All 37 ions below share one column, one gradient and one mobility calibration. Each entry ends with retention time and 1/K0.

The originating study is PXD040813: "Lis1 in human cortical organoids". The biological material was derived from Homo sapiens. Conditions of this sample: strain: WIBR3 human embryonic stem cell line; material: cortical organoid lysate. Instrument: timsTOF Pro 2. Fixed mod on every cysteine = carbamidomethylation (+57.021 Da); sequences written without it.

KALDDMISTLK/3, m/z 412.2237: 45.3 min, 1/K0 0.699
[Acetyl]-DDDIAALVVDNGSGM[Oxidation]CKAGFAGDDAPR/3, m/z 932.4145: 66.3 min, 1/K0 1.014
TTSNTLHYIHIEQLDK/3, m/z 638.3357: 42.7 min, 1/K0 0.863
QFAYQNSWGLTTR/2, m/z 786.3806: 51.2 min, 1/K0 1.019
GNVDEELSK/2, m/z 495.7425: 12.1 min, 1/K0 0.776
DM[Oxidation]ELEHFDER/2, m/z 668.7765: 25.2 min, 1/K0 0.921
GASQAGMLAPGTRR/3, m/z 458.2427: 13.2 min, 1/K0 0.751
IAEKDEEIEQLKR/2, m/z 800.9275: 19.5 min, 1/K0 1.011
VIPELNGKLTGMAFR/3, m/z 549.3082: 56.8 min, 1/K0 0.790
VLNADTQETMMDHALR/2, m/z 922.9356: 41.7 min, 1/K0 1.116
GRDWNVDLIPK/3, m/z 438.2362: 48.4 min, 1/K0 0.705
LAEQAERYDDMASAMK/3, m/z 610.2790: 36.9 min, 1/K0 0.807
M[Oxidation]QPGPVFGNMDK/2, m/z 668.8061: 33.3 min, 1/K0 0.904
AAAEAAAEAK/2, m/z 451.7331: 2.7 min, 1/K0 0.756
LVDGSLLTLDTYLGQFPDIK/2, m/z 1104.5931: 96.8 min, 1/K0 1.179
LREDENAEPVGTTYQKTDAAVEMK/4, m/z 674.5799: 34.0 min, 1/K0 0.897
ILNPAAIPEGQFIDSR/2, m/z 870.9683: 61.9 min, 1/K0 1.069
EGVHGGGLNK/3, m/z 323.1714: 1.8 min, 1/K0 0.664
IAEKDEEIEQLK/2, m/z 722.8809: 24.3 min, 1/K0 0.976
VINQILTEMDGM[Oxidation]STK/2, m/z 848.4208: 54.0 min, 1/K0 1.016
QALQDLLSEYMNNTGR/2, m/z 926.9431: 74.1 min, 1/K0 1.054
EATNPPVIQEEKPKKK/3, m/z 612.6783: 9.5 min, 1/K0 0.791
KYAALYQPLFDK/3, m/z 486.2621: 50.3 min, 1/K0 0.715
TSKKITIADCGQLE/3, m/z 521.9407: 27.4 min, 1/K0 0.742
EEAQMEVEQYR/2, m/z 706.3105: 27.5 min, 1/K0 0.926
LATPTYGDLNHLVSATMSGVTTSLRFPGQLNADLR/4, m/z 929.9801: 99.1 min, 1/K0 0.941
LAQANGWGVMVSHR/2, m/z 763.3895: 37.1 min, 1/K0 1.028
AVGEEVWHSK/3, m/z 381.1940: 17.1 min, 1/K0 0.693
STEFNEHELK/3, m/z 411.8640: 15.0 min, 1/K0 0.711
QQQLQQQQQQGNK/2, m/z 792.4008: 3.8 min, 1/K0 0.962
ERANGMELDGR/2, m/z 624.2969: 17.7 min, 1/K0 0.905
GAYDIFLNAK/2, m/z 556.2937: 53.5 min, 1/K0 0.877
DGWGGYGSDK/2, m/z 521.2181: 22.4 min, 1/K0 0.800
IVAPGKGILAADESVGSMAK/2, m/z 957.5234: 49.9 min, 1/K0 1.115
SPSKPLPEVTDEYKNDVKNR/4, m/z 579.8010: 27.2 min, 1/K0 0.847
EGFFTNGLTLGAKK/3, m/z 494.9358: 50.2 min, 1/K0 0.750
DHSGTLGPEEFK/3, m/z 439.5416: 25.8 min, 1/K0 0.700